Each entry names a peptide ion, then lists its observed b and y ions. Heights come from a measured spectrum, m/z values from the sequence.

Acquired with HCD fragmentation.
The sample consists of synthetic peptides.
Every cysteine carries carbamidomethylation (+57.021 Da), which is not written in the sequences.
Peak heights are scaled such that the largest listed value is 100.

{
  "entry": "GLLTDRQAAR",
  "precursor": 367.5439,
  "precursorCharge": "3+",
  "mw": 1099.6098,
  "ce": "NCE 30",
  "mz": [171.1128, 175.1190, 246.1561, 301.1801, 317.1932, 358.6935, 409.2174, 445.2518, 465.7594],
  "rel_int": [9.0, 11.0, 2.0, 22.0, 3.0, 8.0, 56.0, 4.0, 100.0],
  "annotation": ["b2", "y1", "y2", "y5²⁺", "y3", "y6²⁺", "y7²⁺", "y4", "y8²⁺"]
}

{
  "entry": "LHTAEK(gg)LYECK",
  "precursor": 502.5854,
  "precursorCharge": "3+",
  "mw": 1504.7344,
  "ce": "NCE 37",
  "mz": [147.1128, 251.1503, 307.1435, 352.1979, 356.6703, 397.7114, 423.2350, 436.1860, 552.2776, 599.2494, 712.3334, 794.4155, 907.4996, 954.4713],
  "rel_int": [17.0, 95.0, 100.0, 20.0, 1.0, 3.0, 10.0, 26.0, 19.0, 85.0, 39.0, 5.0, 2.0, 3.0],
  "annotation": ["y1", "b2", "y2", "b3", "y5²⁺", "b6²⁺", "b4", "y3", "b5", "y4", "y5", "b6", "b7", "y6"]
}

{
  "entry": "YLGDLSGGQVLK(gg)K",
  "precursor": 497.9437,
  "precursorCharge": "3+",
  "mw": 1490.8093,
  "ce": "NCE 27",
  "mz": [147.1128, 251.6710, 277.1547, 301.2052, 365.2345, 389.2507, 393.7452, 422.2560, 449.2031, 465.7720, 502.3347, 522.3140, 562.2871, 579.8275, 601.4032, 608.3382, 664.8802, 706.3406, 729.4617, 763.3621, 786.4832, 843.5047, 891.4207, 930.5367, 990.4891],
  "rel_int": [28.0, 5.0, 38.0, 6.0, 5.0, 47.0, 5.0, 7.0, 16.0, 16.0, 100.0, 21.0, 11.0, 18.0, 73.0, 52.0, 19.0, 6.0, 16.0, 5.0, 15.0, 56.0, 23.0, 43.0, 5.0],
  "annotation": ["y1", "y3²⁺", "b2", "y4²⁺", "y5²⁺", "y2", "y6²⁺", "y7²⁺", "b4", "y8²⁺", "y3", "y9²⁺", "b5", "y10²⁺", "y4", "y11²⁺", "y12²⁺", "b7", "y5", "b8", "y6", "y7", "b9", "y8", "b10"]
}

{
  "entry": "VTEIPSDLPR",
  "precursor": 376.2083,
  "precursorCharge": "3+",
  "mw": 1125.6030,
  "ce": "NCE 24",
  "mz": [175.1190, 201.1234, 272.1717, 330.1660, 342.6874, 385.2558, 399.2294, 443.2500, 500.2827, 587.3148, 684.3675, 797.4516],
  "rel_int": [17.7, 58.8, 100.0, 29.4, 11.8, 70.6, 11.8, 11.8, 11.8, 29.4, 82.4, 11.8],
  "annotation": ["y1", "b2", "y2", "b3", "y6²⁺", "y3", "y7²⁺", "b4", "y4", "y5", "y6", "y7"]
}

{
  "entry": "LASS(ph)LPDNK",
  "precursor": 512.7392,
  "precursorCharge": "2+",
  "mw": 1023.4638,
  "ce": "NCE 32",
  "mz": [147.1128, 185.1284, 261.1557, 473.2354, 586.3195, 840.3499, 911.3870],
  "rel_int": [59.0, 56.0, 48.0, 100.0, 21.0, 15.0, 16.0],
  "annotation": ["y1", "b2", "y2", "y4", "y5", "y7", "y8"]
}

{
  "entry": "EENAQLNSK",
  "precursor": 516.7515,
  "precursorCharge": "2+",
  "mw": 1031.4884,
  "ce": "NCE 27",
  "mz": [147.1128, 234.1448, 259.0925, 348.1878, 387.7089, 461.2718, 589.3304, 660.3675, 774.4105],
  "rel_int": [26.0, 37.0, 25.0, 49.0, 26.0, 100.0, 73.0, 54.0, 86.0],
  "annotation": ["y1", "y2", "b2", "y3", "y7²⁺", "y4", "y5", "y6", "y7"]
}